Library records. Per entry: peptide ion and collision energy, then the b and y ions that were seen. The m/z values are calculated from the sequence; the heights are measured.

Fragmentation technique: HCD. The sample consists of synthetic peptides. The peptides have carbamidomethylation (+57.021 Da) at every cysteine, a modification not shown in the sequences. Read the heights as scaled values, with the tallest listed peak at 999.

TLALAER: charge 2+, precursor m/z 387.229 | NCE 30
175.119, 121 "y1"
215.139, 230 "b2"
244.645, 6 "y4^2"
280.164, 7 "y5^2"
286.176, 54 "b3"
304.162, 17 "y2"
336.706, 6 "y6^2"
375.199, 117 "y3"
488.283, 230 "y4"
559.320, 999 "y5"
672.404, 47 "y6"

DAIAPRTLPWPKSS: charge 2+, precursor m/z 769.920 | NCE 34
106.050, 9 "y1"
187.071, 88 "b2"
193.082, 17 "y2"
300.155, 186 "b3"
321.177, 99 "y3"
363.201, 10 "b7^2"
371.193, 44 "b4"
418.230, 638 "y4"
419.743, 27 "b8^2"
468.269, 46 "b9^2"
561.309, 24 "b10^2"
584.827, 20 "y10^2"
604.309, 28 "y5"
609.835, 25 "b11^2"
620.346, 26 "y11^2"
624.346, 29 "b6"
701.362, 50 "y6"
717.399, 138 "b13^2"
725.394, 62 "b7"
838.478, 359 "b8"
935.531, 89 "b9"
1071.595, 16 "y9"
1121.610, 999 "b10"
1168.647, 118 "y10"
1239.684, 71 "y11"

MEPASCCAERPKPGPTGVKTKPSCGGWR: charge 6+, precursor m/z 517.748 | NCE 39
175.119, 264 "y1"
261.090, 260 "b2"
318.140, 23 "y5^2"
361.198, 39 "y2"
410.182, 307 "y7^2"
418.220, 78 "y3"
474.229, 82 "y8^2"
475.241, 297 "y4"
478.582, 20 "y13^3"
510.933, 84 "y14^3"
524.753, 41 "y9^2"
529.940, 34 "y15^3"
562.291, 79 "y16^3"
588.801, 118 "y10^2"
635.272, 205 "y5"
666.846, 67 "y12^2"
717.370, 101 "y13^2"
722.304, 309 "y6"
765.896, 54 "y14^2"
794.407, 124 "y15^2"
809.411, 53 "y22^3"
819.357, 999 "y7"
842.933, 84 "y16^2"
947.452, 104 "y8"
1048.499, 158 "y9"
1176.594, 64 "y10"

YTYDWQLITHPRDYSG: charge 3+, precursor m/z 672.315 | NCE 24
265.118, 308 "b2"
416.191, 10 "y7^2"
428.182, 9 "b3"
466.715, 16 "y8^2"
523.257, 32 "y9^2"
543.209, 33 "b4"
579.799, 43 "y10^2"
643.828, 85 "y11^2"
661.314, 10 "b10^2"
694.315, 138 "y6"
736.868, 211 "y12^2"
794.381, 276 "y13^2"
831.374, 48 "y7"
875.913, 999 "y14^2"
926.437, 318 "y15^2"
926.936, 250 "b14^2"
932.422, 96 "y8"
970.430, 9 "b7"
1045.506, 47 "y9"
1158.590, 33 "y10"

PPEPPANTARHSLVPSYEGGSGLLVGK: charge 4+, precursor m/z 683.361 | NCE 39
147.113, 258 "y1"
195.113, 280 "b2"
204.134, 841 "y2"
303.203, 577 "y3"
324.155, 736 "b3"
390.200, 46 "b11^3"
416.287, 360 "y4"
419.211, 214 "b12^3"
421.208, 120 "b4"
456.905, 94 "b13^3"
489.928, 26 "b14^3"
516.267, 106 "b10^2"
529.371, 77 "y5"
584.797, 217 "b11^2"
586.392, 174 "y6"
589.298, 64 "b6"
628.313, 707 "b12^2"
632.333, 40 "y13^2"
673.424, 79 "y7"
684.855, 999 "b13^2"
730.446, 147 "y8"
734.389, 932 "b14^2"
787.467, 501 "y9"
826.431, 168 "b16^2"
916.510, 172 "y10"
1079.573, 63 "y11"
1166.605, 79 "y12"
1467.770, 31 "b14"

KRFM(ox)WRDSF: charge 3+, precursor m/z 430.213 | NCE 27
166.086, 999 "y1"
253.118, 203 "y2"
285.203, 25 "b2"
429.184, 29 "y6^2"
461.247, 33 "b6^2"
502.718, 99 "y7^2"
518.761, 220 "b7^2"
524.246, 246 "y4"
562.277, 337 "b8^2"
580.769, 745 "y8^2"
710.326, 452 "y5"
1004.429, 61 "y7"